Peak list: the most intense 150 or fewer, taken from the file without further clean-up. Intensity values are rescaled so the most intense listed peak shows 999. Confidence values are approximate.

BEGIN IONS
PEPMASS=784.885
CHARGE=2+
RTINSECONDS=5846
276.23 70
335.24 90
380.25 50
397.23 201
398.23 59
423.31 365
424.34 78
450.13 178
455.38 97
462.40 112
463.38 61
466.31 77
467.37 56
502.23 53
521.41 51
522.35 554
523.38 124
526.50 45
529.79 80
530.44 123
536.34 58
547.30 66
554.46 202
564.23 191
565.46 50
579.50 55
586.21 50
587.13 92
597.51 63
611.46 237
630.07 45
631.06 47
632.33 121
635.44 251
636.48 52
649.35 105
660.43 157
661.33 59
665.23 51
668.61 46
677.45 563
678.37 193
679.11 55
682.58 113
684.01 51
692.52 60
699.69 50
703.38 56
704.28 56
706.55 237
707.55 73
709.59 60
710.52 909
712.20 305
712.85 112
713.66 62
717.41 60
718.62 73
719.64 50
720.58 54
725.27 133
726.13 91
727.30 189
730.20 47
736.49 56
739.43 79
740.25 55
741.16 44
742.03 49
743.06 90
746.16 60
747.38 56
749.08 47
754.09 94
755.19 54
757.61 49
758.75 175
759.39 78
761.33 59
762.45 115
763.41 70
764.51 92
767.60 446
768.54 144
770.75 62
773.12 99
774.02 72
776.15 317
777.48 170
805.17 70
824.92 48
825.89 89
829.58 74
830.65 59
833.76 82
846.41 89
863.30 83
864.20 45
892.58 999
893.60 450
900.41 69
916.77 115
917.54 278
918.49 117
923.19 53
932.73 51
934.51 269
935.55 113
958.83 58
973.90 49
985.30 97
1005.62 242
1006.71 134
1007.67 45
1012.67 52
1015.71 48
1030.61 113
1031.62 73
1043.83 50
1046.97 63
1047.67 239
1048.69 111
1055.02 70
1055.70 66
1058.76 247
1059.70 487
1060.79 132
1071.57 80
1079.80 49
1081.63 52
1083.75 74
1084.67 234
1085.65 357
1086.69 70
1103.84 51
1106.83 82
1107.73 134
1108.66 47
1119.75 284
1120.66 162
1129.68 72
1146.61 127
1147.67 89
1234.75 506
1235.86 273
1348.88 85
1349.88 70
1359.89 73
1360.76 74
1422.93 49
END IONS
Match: [Carbamidomethyl]-YNDNIDAAIVFEK (fair, 70%); something unlisted (speculative, 30%)
Neutral mass: 1567.755 Da
Peak annotations: y(2) = 276.23; b(2) = 335.24; y(3) = 423.31; y(3) M+1 = 424.34; b(3) = 450.13; y(4) = 522.35; y(4) M+1 = 523.38; a(4) = 536.34; b(4)-NH3 = 547.30; b(4) = 564.23; y(5) = 635.44; y(5) M+1 = 636.48; a(5) = 649.35; b(5)-NH3 = 660.43; b(5)-NH3 M+1 = 661.33; b(5) = 677.45; b(5) M+1 = 678.37; y(6) = 706.55; y(6) M+1 = 707.55; parent-H2O 2+ = 776.15; y(7) = 777.48; b(7)-NH3 = 846.41; y(8) = 892.58; y(8) M+1 = 893.60; b(8)-NH3 = 917.54; b(8)-NH3 M+1 = 918.49; b(8) = 934.51; b(8) M+1 = 935.55; y(9) = 1005.62; y(9) M+1 = 1006.71; b(9)-NH3 = 1030.61; b(9)-NH3 M+1 = 1031.62; b(9) = 1047.67; b(9) M+1 = 1048.69; y(10) = 1119.75; y(10) M+1 = 1120.66; b(10)-NH3 = 1129.68; b(10) = 1146.61; b(10) M+1 = 1147.67; y(11) = 1234.75; y(11) M+1 = 1235.86; y(12) = 1348.88; y(12) M+1 = 1349.88

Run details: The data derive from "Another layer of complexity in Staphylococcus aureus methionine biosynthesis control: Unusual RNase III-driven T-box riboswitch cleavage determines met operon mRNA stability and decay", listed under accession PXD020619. Source organism: Staphylococcus aureus subsp. aureus str. Newman. Sample conditions: strain: Newman; material: cells; medium: chemically defined medium without methionine; treatment: methionine addition after methionine deprivation; dose: 10 mM methionine; time: 240 min after methionine addition; method: Orbitrap Elite, label-free. The digest was prepared with trypsin. Dissociation method: CID. MS2 resolution: low (0.5 m/z tolerance).